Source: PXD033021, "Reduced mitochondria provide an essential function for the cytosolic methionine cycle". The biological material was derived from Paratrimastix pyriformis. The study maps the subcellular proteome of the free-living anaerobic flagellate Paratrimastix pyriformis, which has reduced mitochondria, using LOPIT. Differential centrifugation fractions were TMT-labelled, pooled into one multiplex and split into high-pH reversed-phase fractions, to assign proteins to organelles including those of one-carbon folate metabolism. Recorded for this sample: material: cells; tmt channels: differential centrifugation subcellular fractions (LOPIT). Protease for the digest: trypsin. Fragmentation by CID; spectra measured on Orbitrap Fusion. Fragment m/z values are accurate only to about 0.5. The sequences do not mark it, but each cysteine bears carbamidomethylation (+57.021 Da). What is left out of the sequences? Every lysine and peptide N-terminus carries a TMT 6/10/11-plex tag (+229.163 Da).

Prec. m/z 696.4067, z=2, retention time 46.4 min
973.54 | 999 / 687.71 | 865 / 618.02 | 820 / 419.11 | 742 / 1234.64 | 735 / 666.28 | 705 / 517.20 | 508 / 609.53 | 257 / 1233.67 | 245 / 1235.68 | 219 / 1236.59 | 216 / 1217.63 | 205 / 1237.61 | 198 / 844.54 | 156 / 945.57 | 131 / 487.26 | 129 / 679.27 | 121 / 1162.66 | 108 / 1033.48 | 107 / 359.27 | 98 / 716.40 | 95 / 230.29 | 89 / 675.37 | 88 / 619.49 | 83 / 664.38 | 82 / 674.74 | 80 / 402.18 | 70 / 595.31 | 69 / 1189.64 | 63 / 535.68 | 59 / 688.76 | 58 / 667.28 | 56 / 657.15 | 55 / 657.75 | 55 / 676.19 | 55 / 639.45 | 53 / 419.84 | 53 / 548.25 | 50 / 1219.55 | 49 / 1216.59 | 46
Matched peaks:
| m/z | ion |
|---|---|
| 419.11 | y3 |
| 548.25 | y4 |
| 1033.48 | y6 |
| 517.20 | y6^2+ |
| 359.27 | b1 |
| 716.40 | b2 |
| 844.54 | b3 |
| 973.54 | b4 |
| 487.26 | b4^2+ |
| 535.68 | b5^2+ |
| 1217.63 | b6 |
| 609.53 | b6^2+ |
| 402.18 | y3-NH3 |
| 945.57 | a4 |
| 1189.64 | a6 |
| 687.71 | p-H2O^2+ |
Potential peptides:
  EKQEPFR - confident, 99%
PTMs: only the fixed ones; Formula: C57[13C]8H104N14[15N]2O17; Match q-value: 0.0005; Organism: Paratrimastix pyriformis; Precursor neutral mass: 1390.799 Da; Order not shown by the fragments: none